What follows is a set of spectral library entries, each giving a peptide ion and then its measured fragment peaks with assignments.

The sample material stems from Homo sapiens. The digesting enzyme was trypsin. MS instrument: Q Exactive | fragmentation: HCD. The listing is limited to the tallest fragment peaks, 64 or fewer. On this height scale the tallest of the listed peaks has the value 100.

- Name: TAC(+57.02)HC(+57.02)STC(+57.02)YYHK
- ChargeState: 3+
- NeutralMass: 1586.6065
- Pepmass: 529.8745
110.072; 100 = immonium H / 116.016; 4
124.015; 10 / 125.071; 2
127.086; 6 / 129.102; 17 = y1-H2O+
130.086; 12 = y1-NH3+ / 133.043; 30 = immonium C(cam)
136.075; 29 = immonium Y / 138.066; 1
145.085; 2 / 145.097; 67 = a2+
147.113; 10 = y1+ / 155.081; 3 = b2-H2O+
155.092; 5 / 156.077; 14
166.061; 4 / 171.076; 2
173.092; 17 = b2+ / 175.118; 3
179.092; 1 / 207.088; 4
222.153; 2 / 225.080; 2
248.150; 3 / 253.075; 11
260.114; 4 / 266.161; 27 = y2-H2O+
270.101; 6 = internal-C(+57.02)H-CO / 273.133; 6 = internal-YH-CO
278.125; 2 / 281.070; 12
284.103; 3 / 284.171; 33 = y2+
296.106; 3 = internal-C(+57.02)Y-CO / 298.096; 37 = internal-C(+57.02)H
301.128; 16 = internal-YH / 319.139; 4
324.101; 4 = internal-C(+57.02)Y / 369.132; 6 = internal-AC(+57.02)H
412.196; 2 / 442.186; 2
447.235; 12 = y3+ / 458.125; 6 = internal-C(+57.02)HC(+57.02)
464.192; 6 = internal-YYH / 466.251; 2
487.159; 3 / 596.229; 2
610.303; 8 = y4+ / 618.217; 1
628.758; 4 / 630.221; 4
646.215; 2 / 699.242; 3 = b6-H2O+
717.245; 4 = b6+ / 770.333; 9 = y5+
782.271; 2 / 800.280; 2 = b7-H2O+
871.378; 2 = y6+ / 958.408; 5 = y7+
972.341; 6 / 973.331; 3
1118.433; 7 = y8+ / 1120.423; 2
Match probability: 0.99

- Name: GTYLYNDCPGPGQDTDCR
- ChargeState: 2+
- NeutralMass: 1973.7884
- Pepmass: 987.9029
136.076; 100 = immonium Y / 138.055; 83
144.065; 8 / 147.076; 4
155.081; 5 = internal-PG / 167.034; 7
168.065; 29 / 171.076; 5
175.119; 12 = y1+ / 179.033; 4
186.075; 18 / 197.044; 6
204.086; 42 / 229.154; 7
244.128; 16 / 244.166; 4
249.159; 19 = internal-YL-CO / 256.082; 3
261.101; 3 = y2-NH3+ / 274.092; 23
276.134; 4 / 277.154; 12 = internal-YL
278.129; 57 = y2+ / 283.140; 3 = internal-PGQ
292.103; 4 / 304.128; 69 = b3-H2O+
322.139; 30 = b3+ / 341.181; 4
366.139; 7 / 393.146; 8
407.229; 6 = a4+ / 408.226; 4
417.213; 3 = b4-H2O+ / 435.223; 7 = b4+
440.181; 4 / 479.122; 4
484.238; 9 / 494.202; 23 = y4+
523.224; 7 = y10++ / 539.264; 4
552.246; 4 / 609.230; 10 = y5+
768.319; 7 / 838.452; 10
891.363; 20 = y8+ / 948.381; 16 = y9+
985.408; 4 / 1027.430; 6 = b9+
1028.417; 8 = y10-NH3+ / 1045.436; 84 = y10+
1112.682; 9 / 1130.442; 4 = y11-H2O+
1131.415; 7 = y11-NH3+ / 1132.446; 4
1148.446; 40 = y11+ / 1246.452; 4 = y12-NH3+
1263.465; 16 = y12+ / 1265.485; 3
1358.700; 5 / 1360.476; 6 = y13-NH3+
1377.510; 23 = y13+ / 1523.564; 4 = y14-NH3+
1540.573; 21 = y14+ / 1653.675; 3 = y15+
Match probability: 0.99

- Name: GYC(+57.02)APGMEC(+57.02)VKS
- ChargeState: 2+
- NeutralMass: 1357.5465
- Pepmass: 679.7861
110.072; 41 / 113.071; 5
115.087; 5 / 116.017; 7
129.102; 33 / 133.043; 100 = immonium C(cam)
136.076; 34 = immonium Y / 141.066; 8
155.081; 9 / 159.091; 4
175.119; 8 / 178.064; 12
181.109; 6 / 193.097; 52 = a2+
204.080; 27 / 209.104; 7
212.102; 8 / 215.048; 5
221.092; 20 = b2+ / 228.170; 4
232.075; 19 / 232.111; 8
233.095; 6 / 234.144; 15 = y2+
238.118; 10 / 260.106; 6
274.121; 5 / 282.118; 4
286.121; 8 = internal-PGM / 290.081; 5
290.113; 68 / 292.132; 9
316.129; 8 / 321.068; 8
343.141; 5 / 353.126; 5 = a3+
361.150; 11 / 381.122; 23 = b3+
387.172; 4 / 412.174; 7
415.163; 25 = internal-PGME / 421.119; 5 = internal-MEC(+57.02)
440.176; 14 / 452.161; 9 = b4+
454.204; 9 = y8++ / 468.196; 6
484.186; 6 / 493.243; 9 = y4+
520.199; 4 / 575.196; 18 = internal-PGMEC(+57.02)
583.256; 7 / 583.357; 6
598.256; 6 / 622.288; 5 = y5+
646.250; 9 / 674.266; 14 = internal-PGMEC(+57.02)V
733.279; 5 / 770.302; 4
802.361; 9 / 810.352; 6 = y7+
879.364; 4 / 907.400; 36 = y8+
935.420; 6 / 978.438; 5 = y9+
Match probability: 0.99

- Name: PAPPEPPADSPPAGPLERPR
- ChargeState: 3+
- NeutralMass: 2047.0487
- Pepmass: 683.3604
141.102; 25 = a2+ / 147.112; 6
167.117; 7 = internal-PP-CO / 168.065; 8
169.097; 28 = b2+ / 175.119; 8 = y1+
186.076; 5 / 195.112; 20 = internal-PP
199.107; 16 = internal-PE-CO / 204.086; 14
209.092; 5 = internal-PE-H2O / 214.640; 7 = y3++
227.102; 25 = internal-PE / 258.144; 8
266.149; 7 = b3+ / 272.171; 14 = y2+
276.155; 5 / 284.123; 8 = internal-PAD
296.160; 9 / 306.144; 6 = internal-PPE-H2O
324.155; 45 = internal-PPE / 381.175; 30 = internal-PPAD
384.229; 7 = y6++ / 412.740; 5 = y7++
428.273; 9 = y3+ / 468.208; 10 = internal-PPADS
487.258; 15 / 496.787; 6 = y9++
519.610; 74 / 536.799; 8 = y10-NH3++
545.311; 28 = y10++ / 573.824; 3
588.828; 98 = y11++ / 607.273; 5 = internal-PEPPAD
627.329; 43 = y18+++ / 646.345; 8 = y12++
700.866; 5 / 701.372; 6
704.325; 21 / 721.386; 4 = y14-H2O++
721.877; 6 = y14-NH3++ / 730.388; 38 = y14++
750.419; 5 = y6-NH3+ / 759.404; 10
759.903; 13 / 767.452; 6 = y6+
769.908; 7 = y15-H2O++ / 770.401; 19 = y15-NH3++
773.345; 7 / 778.914; 100 = y15++
791.357; 11 / 807.453; 3 = y7-NH3+
824.477; 5 = y7+ / 834.429; 6 = y16-H2O++
843.437; 5 = y16++ / 891.964; 27 = y17++
940.496; 8 = y18++ / 940.982; 6
975.537; 7 = y9-NH3+ / 992.560; 12 = y9+
1072.584; 6 = y10-NH3+ / 1089.620; 8 = y10+
1159.625; 5 = y11-NH3+ / 1176.647; 14 = y11+
Match probability: 0.99